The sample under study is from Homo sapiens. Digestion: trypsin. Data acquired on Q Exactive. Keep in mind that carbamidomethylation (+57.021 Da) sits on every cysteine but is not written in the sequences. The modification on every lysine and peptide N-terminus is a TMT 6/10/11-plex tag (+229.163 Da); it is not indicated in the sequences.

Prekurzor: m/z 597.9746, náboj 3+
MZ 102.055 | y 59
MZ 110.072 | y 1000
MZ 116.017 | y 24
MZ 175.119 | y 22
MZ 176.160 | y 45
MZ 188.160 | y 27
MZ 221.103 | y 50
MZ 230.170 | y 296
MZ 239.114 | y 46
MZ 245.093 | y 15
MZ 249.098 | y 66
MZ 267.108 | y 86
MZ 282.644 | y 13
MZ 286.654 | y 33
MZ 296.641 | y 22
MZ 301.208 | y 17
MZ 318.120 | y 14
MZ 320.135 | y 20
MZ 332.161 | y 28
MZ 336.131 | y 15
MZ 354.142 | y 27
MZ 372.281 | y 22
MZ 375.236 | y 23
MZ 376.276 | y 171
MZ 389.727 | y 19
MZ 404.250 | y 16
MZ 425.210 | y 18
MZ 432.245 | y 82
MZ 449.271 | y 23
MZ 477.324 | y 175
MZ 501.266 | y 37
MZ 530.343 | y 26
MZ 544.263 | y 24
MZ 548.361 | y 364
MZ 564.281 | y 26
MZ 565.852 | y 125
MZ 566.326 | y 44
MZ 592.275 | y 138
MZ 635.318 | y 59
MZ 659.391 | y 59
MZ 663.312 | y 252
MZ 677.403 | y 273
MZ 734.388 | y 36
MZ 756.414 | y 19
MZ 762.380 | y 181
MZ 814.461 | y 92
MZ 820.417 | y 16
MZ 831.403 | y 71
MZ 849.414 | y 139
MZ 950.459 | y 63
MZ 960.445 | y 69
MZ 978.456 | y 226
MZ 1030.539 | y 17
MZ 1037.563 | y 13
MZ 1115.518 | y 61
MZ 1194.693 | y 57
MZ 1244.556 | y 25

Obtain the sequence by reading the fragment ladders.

The precursor has m/z 597.9746 and charge 3+, which gives a neutral mass of 1790.902 Da.

Beginning at water plus a proton (19.018), read the y ions from the C-terminus:
y1 376.276: +357.258 = K(+229.16)
y2 477.324: +101.048 = T
y3 548.361: +71.037 = A
y4 677.403: +129.042 = E
y5 814.461: +137.058 = H
y7 1030.539: +216.078 = a gap that may be D + T, or E + S (this step gives no order)
Mass difference, last y ion to MH+: 761.37 = unidentified residues

b-ion series, N-terminus onward, starting at 1.007 (a proton):
b ion 432.245: +431.238 = a gap that may be A + M, or D + S, after taking off the terminal +229.16 (this step gives no order)
b ion 592.275: +160.030 = C(+57.02)
b ion 663.312: +71.037 = A
b ion 762.380: +99.068 = V
b ion 849.414: +87.034 = S
b ion 978.456: +129.042 = E
b ion 1115.518: +137.062 = H
b ion 1244.556: +129.038 = E
Going from the last b ion to the whole peptide (MH+ minus water): 529.34 = unidentified residues

What the steps support is {431.238}CAVSEHEATK; they leave the rest open.

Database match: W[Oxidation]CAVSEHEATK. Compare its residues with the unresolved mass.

431.238 Da is [TMT6plex]-W[Oxidation], whose residues add up to 431.237.
Total: 1790.903 Da calculated, 1790.902 Da from the precursor.

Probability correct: 90%
Peak labels:
102.055 → imm(E)
110.072 → imm(H)
230.170 → tag ion
239.114 → int(EH-28)
249.098 → int(EH-18)
267.108 → int(EH)
336.131 → int(SEH-18)
354.142 → int(SEH)
376.276 → y1
404.250 → a1
432.245 → b1
477.324 → y2
548.361 → y3
564.281 → a2
592.275 → b2
635.318 → a3
659.391 → y4-18
663.312 → b3
677.403 → y4
734.388 → a4
762.380 → b4
814.461 → y5
831.403 → b5-18
849.414 → b5
950.459 → a6
960.445 → b6-18
978.456 → b6
1030.539 → y7
1115.518 → b7
1244.556 → b8